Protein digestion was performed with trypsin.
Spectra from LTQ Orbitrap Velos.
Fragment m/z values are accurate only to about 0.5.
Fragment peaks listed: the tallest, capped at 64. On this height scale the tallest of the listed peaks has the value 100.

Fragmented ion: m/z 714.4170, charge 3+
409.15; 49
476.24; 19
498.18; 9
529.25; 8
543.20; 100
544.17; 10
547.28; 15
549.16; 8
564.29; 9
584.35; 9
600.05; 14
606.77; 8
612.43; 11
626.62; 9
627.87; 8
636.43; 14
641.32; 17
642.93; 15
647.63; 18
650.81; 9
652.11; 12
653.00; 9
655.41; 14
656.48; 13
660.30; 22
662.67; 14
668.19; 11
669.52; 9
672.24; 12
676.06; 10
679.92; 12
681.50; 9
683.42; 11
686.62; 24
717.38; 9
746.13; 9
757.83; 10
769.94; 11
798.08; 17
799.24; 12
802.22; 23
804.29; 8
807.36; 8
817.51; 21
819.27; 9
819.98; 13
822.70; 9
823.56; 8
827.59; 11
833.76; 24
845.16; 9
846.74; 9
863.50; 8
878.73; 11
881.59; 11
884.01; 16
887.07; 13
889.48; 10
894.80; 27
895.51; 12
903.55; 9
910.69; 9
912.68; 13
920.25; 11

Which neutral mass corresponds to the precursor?
M = (m/z − 1.00728) × 3 = 2140.229 Da.

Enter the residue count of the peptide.
Residue count: 23.

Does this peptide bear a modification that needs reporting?
No modifications to list.

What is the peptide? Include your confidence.
SVKGLVALITGGASGLGLATAER [99%]

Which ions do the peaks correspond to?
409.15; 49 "unassigned"
476.24; 19 "y4"
498.18; 9 "unassigned"
529.25; 8 "y5-H2O"
543.20; 100 "y12-H2O(2+) or y12-NH3(2+)"
544.17; 10 "unassigned"
547.28; 15 "y5"
549.16; 8 "unassigned"
564.29; 9 "unassigned"
584.35; 9 "b6 or b13(2+)"
600.05; 14 "unassigned"
606.77; 8 "unassigned"
612.43; 11 "unassigned"
626.62; 9 "unassigned"
627.87; 8 "unassigned"
636.43; 14 "unassigned"
641.32; 17 "unassigned"
642.93; 15 "unassigned"
647.63; 18 "unassigned"
650.81; 9 "unassigned"
652.11; 12 "unassigned"
653.00; 9 "unassigned"
655.41; 14 "b7"
656.48; 13 "unassigned"
660.30; 22 "y6"
662.67; 14 "unassigned"
668.19; 11 "unassigned"
669.52; 9 "unassigned"
672.24; 12 "unassigned"
676.06; 10 "unassigned"
679.92; 12 "unassigned"
681.50; 9 "unassigned"
683.42; 11 "unassigned"
686.62; 24 "unassigned"
717.38; 9 "y7"
746.13; 9 "unassigned"
757.83; 10 "unassigned"
769.94; 11 "unassigned"
798.08; 17 "b18(2+)"
799.24; 12 "unassigned"
802.22; 23 "unassigned"
804.29; 8 "unassigned"
807.36; 8 "unassigned"
817.51; 21 "unassigned"
819.27; 9 "unassigned"
819.98; 13 "unassigned"
822.70; 9 "unassigned"
823.56; 8 "unassigned"
827.59; 11 "unassigned"
833.76; 24 "unassigned"
845.16; 9 "unassigned"
846.74; 9 "unassigned"
863.50; 8 "unassigned"
878.73; 11 "unassigned"
881.59; 11 "b9"
884.01; 16 "b20(2+)"
887.07; 13 "unassigned"
889.48; 10 "unassigned"
894.80; 27 "unassigned"
895.51; 12 "unassigned"
903.55; 9 "unassigned"
910.69; 9 "unassigned"
912.68; 13 "unassigned"
920.25; 11 "unassigned"

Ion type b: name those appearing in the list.
b7, b9, b18 and b20.

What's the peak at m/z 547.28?
mz=547.28; ion=y5; description=the last 5 residues (ATAER), charge 1+

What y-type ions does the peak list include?
y4, y5, y6 and y7.